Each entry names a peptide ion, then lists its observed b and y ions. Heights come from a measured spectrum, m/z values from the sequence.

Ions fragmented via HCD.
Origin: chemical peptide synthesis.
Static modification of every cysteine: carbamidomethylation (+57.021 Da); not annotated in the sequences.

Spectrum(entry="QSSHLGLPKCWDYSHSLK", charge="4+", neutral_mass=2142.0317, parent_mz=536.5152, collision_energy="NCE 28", m_z=[147.113, 242.648, 260.197, 347.229, 367.695, 425.209, 474.227, 484.288, 518.248, 530.929, 568.624, 571.320, 598.264, 614.310, 643.321, 662.311, 666.316, 672.332, 710.838, 723.378, 734.383, 795.890, 849.410, 852.432, 1035.489, 1195.520], h=[210, 53, 105, 210, 421, 53, 421, 210, 105, 105, 105, 368, 263, 158, 158, 105, 158, 263, 999, 105, 421, 473, 210, 105, 158, 105], label=["y(1)", "y(4) 2+", "y(2)", "y(3)", "y(6) 2+", "y(7) 2+", "y(11) 3+", "y(4)", "y(8) 2+", "y(13) 3+", "y(14) 3+", "y(5)", "y(9) 2+", "y(15) 3+", "y(16) 3+", "y(10) 2+", "b(17) 3+", "y(17) 3+", "y(11) 2+", "b(7)", "y(6)", "y(13) 2+", "y(7)", "y(14) 2+", "y(8)", "y(9)"])

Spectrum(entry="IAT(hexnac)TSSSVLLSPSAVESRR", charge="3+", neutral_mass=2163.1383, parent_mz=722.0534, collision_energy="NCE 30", m_z=[175.119, 185.128, 418.252, 451.246, 494.762, 551.304, 607.846, 646.363, 657.380, 700.896, 744.412, 787.928, 838.452, 901.485, 988.517, 990.516, 1101.601, 1214.685], h=[180, 390, 230, 30, 110, 250, 350, 40, 260, 430, 639, 999, 889, 110, 120, 40, 50, 50], label=["y(1)", "b(2)", "y(3)", "y(8) 2+", "y(9) 2+", "y(10) 2+", "y(11) 2+", "y(5)", "y(12) 2+", "y(13) 2+", "y(14) 2+", "y(15) 2+", "y(16) 2+", "y(8)", "y(9)", "y(17) 2+", "y(10)", "y(11)"])

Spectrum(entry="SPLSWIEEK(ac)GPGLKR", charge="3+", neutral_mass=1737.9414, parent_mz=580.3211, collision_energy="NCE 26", m_z=[175.119, 185.092, 285.690, 298.176, 314.200, 385.208, 399.253, 463.775, 528.296, 570.372, 571.287, 584.838, 627.394, 677.878, 684.372, 721.394, 777.936, 797.499, 826.462, 926.542, 1055.584, 1168.668], h=[20, 150, 30, 100, 50, 80, 60, 60, 130, 60, 20, 350, 120, 430, 30, 999, 589, 30, 40, 40, 50, 20], label=["y(1)", "b(2)", "y(5) 2+", "b(3)", "y(6) 2+", "b(4)", "y(7) 2+", "y(8) 2+", "y(9) 2+", "y(5)", "b(5)", "y(10) 2+", "y(6)", "y(11) 2+", "b(6)", "y(12) 2+", "y(13) 2+", "y(7)", "y(14) 2+", "y(8)", "y(9)", "y(10)"])

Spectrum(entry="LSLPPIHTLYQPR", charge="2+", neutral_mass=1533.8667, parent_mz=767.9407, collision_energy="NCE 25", m_z=[201.123, 272.172, 611.341, 621.397, 667.883, 711.399, 758.456, 777.425, 914.484, 1124.621, 1221.674, 1263.710], h=[20, 20, 999, 20, 90, 20, 10, 30, 40, 80, 90, 20], label=["b(2)", "y(2)", "y(10) 2+", "b(6)", "y(11) 2+", "y(12) 2+", "b(7)", "y(6)", "y(7)", "y(9)", "y(10)", "b(11)"])

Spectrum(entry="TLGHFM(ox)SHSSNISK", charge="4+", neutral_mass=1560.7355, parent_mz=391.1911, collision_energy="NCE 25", m_z=[147.113, 215.139, 234.145, 347.229, 386.701, 430.217, 430.868, 449.875, 461.272, 487.570, 503.735, 548.304, 577.269, 608.264, 635.336, 645.798, 674.309, 859.427], h=[90, 60, 110, 10, 40, 30, 220, 999, 30, 569, 40, 70, 280, 70, 140, 40, 50, 10], label=["y(1)", "b(2)", "y(2)", "y(3)", "y(7) 2+", "y(8) 2+", "y(11) 3+", "y(12) 3+", "y(4)", "y(13) 3+", "y(9) 2+", "y(5)", "y(10) 2+", "b(11) 2+", "y(6)", "y(11) 2+", "y(12) 2+", "y(8)"])

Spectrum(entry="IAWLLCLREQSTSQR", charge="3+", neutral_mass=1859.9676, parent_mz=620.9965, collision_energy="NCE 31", m_z=[175.119, 185.128, 371.208, 484.292, 491.257, 496.249, 552.791, 578.289, 632.807, 689.349, 706.348, 745.891, 835.390, 838.930, 874.449], h=[60, 160, 160, 40, 10, 40, 70, 30, 370, 999, 20, 769, 20, 809, 430], label=["y(1)", "b(2)", "b(3)", "b(4)", "y(4)", "y(8) 2+", "y(9) 2+", "y(5)", "y(10) 2+", "y(11) 2+", "y(6)", "y(12) 2+", "y(7)", "y(13) 2+", "y(14) 2+"])

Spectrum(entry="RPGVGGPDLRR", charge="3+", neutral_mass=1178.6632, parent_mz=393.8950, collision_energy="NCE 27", m_z=[175.119, 222.656, 311.183, 328.696, 357.206, 385.717, 410.251, 463.762, 467.272, 503.283, 512.288, 524.294, 736.374], h=[80, 999, 10, 10, 10, 10, 10, 30, 20, 60, 200, 60, 440], label=["y(1)", "y(3) 2+", "b(3)", "y(5) 2+", "y(6) 2+", "y(7) 2+", "b(4)", "y(9) 2+", "b(5)", "b(10) 2+", "y(10) 2+", "b(6)", "b(8)"])

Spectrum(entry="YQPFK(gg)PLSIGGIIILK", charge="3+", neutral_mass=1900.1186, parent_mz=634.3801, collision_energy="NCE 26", m_z=[260.197, 292.129, 413.792, 562.376, 656.471, 683.445, 713.492, 756.979, 778.388, 805.506, 826.576, 913.608, 1123.745], h=[10, 340, 10, 30, 30, 50, 140, 10, 10, 999, 40, 60, 90], label=["y(2)", "b(2)", "y(8) 2+", "y(11) 2+", "y(6)", "y(12) 2+", "y(7)", "y(13) 2+", "b(5)", "y(14) 2+", "y(8)", "y(9)", "y(11)"])